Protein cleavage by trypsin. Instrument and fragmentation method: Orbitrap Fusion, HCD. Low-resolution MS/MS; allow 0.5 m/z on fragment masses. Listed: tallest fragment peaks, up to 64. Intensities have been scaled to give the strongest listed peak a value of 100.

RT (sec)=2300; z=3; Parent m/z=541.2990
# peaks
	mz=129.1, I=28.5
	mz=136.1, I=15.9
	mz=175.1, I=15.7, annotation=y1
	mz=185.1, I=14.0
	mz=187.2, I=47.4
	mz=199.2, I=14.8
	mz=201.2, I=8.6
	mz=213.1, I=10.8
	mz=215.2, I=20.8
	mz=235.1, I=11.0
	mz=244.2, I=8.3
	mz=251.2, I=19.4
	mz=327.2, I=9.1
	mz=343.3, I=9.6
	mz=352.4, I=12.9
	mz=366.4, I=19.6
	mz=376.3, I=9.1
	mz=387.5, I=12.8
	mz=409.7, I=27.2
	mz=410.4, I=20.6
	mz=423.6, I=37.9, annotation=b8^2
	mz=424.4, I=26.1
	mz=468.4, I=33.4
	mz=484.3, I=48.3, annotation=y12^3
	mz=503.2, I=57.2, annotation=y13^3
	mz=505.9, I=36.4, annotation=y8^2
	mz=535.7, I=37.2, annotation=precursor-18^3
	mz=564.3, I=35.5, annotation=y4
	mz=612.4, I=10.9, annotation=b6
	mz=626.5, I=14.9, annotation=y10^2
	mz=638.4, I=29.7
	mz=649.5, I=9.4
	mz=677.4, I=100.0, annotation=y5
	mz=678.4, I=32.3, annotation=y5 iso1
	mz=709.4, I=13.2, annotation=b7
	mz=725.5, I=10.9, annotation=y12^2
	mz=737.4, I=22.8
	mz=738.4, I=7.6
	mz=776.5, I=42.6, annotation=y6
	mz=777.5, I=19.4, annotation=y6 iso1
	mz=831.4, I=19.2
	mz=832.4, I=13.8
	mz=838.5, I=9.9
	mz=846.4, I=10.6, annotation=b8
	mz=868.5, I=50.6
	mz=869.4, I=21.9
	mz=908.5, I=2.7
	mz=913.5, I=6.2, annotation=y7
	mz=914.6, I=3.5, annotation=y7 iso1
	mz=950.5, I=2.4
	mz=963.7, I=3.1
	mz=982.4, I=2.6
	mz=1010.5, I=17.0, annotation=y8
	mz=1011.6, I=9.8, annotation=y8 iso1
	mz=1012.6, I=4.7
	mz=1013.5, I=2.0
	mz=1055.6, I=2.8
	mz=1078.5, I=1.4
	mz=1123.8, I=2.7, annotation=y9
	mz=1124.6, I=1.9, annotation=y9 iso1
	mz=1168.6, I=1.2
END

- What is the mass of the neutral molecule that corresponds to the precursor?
  Take the m/z, subtract 1.00728, multiply what remains by 3, and you get 1620.875 Da.

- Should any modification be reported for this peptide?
  Nope.

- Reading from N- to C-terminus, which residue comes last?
  Arginine, written R.

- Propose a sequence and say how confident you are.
  DGPTKLPHVLNFQR
Confidence: almost certain, 99%

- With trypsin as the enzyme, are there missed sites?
  No cut occurred after K5, so the count is 1.